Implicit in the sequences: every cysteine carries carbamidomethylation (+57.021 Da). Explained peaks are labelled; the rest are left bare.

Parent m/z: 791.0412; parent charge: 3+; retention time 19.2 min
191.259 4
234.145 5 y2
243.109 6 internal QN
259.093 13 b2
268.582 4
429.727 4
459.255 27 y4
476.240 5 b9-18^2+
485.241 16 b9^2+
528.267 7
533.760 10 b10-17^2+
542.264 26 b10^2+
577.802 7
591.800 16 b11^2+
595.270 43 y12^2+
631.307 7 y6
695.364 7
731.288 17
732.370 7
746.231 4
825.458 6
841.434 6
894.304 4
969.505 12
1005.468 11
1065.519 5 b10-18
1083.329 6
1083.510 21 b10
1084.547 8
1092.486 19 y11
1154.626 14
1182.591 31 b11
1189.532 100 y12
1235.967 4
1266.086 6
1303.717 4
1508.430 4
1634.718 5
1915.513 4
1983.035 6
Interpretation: EEAGARVQQNVPSGTDTGDPQSK
Confidence in the match: fairly high
Monoisotopic mass: 2370.1048 Da
Bond coverage: 8 of 22
Taxon: Homo sapiens
Neutral mass: 2370.102 Da

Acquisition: The sample derives from Homo sapiens. Fragmentation technique: HCD.